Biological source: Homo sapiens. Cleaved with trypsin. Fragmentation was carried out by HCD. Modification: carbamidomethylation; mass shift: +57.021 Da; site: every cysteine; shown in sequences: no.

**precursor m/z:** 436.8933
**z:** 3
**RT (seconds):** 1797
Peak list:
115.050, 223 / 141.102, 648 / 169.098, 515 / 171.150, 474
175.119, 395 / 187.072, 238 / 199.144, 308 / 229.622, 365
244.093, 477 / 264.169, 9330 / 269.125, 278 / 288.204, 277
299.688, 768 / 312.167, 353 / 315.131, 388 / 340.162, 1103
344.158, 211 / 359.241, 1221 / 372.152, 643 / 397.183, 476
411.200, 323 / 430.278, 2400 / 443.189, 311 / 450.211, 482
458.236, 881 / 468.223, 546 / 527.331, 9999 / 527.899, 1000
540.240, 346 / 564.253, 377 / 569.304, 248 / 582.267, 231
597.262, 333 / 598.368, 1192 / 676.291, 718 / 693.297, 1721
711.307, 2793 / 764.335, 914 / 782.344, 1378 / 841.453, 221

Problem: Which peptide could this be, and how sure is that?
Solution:
  GGGPAGAGGEAPAALR: 99%

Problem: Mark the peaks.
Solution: 115.05 [b2]; 141.10 [internal-PA-28]; 169.10 [internal-PA]; 175.12 [y1]; 187.07 [internal-GE]; 244.09 [internal-GGE]; 264.17 [y5^2]; 269.13 [b4]; 288.20 [y2]; 299.69 [y6^2]; 312.17 [a5]; 315.13 [internal-AGGE]; 340.16 [b5]; 359.24 [y3]; 397.18 [b6]; 411.20 [internal-PAGAGG]; 430.28 [y4]; 450.21 [b7-18]; 468.22 [b7]; 527.33 [y5]; 564.25 [b9-18]; 569.30 [y13^2]; 582.27 [b9]; 598.37 [y6]; 693.30 [b10-18]; 711.31 [b10]; 764.34 [b11-18]; 782.34 [b11]; 841.45 [y9]

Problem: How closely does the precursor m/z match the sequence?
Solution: The theoretical m/z is 436.8933, which gives an error of -0.1 ppm.

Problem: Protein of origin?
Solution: Exosome complex component MTR3 (EXOSC6, Q5RKV6), residues 78 to 93.